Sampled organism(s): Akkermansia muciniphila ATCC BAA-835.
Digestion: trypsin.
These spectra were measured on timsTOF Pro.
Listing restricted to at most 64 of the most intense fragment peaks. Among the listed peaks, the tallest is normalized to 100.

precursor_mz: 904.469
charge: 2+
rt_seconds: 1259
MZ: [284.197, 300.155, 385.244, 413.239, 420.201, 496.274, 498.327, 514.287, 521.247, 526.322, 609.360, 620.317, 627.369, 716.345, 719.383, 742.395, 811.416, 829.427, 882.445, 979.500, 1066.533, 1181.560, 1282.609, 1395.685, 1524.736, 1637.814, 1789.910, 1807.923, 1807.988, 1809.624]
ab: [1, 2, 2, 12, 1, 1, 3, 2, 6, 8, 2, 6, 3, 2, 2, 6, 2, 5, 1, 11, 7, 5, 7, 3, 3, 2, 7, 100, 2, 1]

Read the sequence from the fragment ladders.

Precursor m/z 904.469, charge 2+, neutral mass 1806.923 Da.

y series | from C-terminus | start H2O + H+ (19.018):
y(n) 420.201: +401.183 = an open gap
y(n) 521.247: +101.046 = T
y(n) 620.317: +99.070 = V
y(n) 719.383: +99.066 = V
y(n) 882.445: +163.062 = Y
y(n) 979.500: +97.055 = P
y(n) 1066.533: +87.033 = S
y(n) 1181.560: +115.027 = D
y(n) 1282.609: +101.049 = T
y(n) 1395.685: +113.076 = L/I
y(n) 1524.736: +129.051 = E
y(n) 1637.814: +113.078 = L/I
Beyond the last y ion, up to the whole peptide (MH+): 170.12 = possibly A + V, or G + L/I (order not shown)

b series | from N-terminus | start H+ (1.007):
b(n) 284.197: +283.190 = an open gap
b(n) 413.239: +129.042 = E
b(n) 526.322: +113.083 = L/I
b(n) 627.369: +101.047 = T
b(n) 742.395: +115.026 = D
b(n) 829.427: +87.032 = S

That gives {170.12}LELTDSPYVVT{401.183}; these steps do not settle the rest. Each L may be isoleucine.

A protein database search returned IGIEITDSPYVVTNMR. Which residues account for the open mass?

- IG: calculated 170.106, observed 170.12
- NMR: calculated 401.185, observed 401.183
Peptide mass: 1806.919 Da (calculated).

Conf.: 0.99
Annotated peaks:
| m/z | ion |
|---|---|
| 284.197 | b3 |
| 300.155 | internal GIE |
| 385.244 | a4 |
| 413.239 | b4 |
| 420.201 | y3 |
| 498.327 | a5 |
| 521.247 | y4 |
| 526.322 | b5 |
| 609.360 | b6-H2O |
| 620.317 | y5 |
| 627.369 | b6 |
| 719.383 | y6 |
| 742.395 | b7 |
| 811.416 | b8-H2O |
| 829.427 | b8 |
| 882.445 | y7 |
| 979.500 | y8 |
| 1066.533 | y9 |
| 1181.560 | y10 |
| 1282.609 | y11 |
| 1395.685 | y12 |
| 1524.736 | y13 |
| 1637.814 | y14 |
| 1807.923 | parent |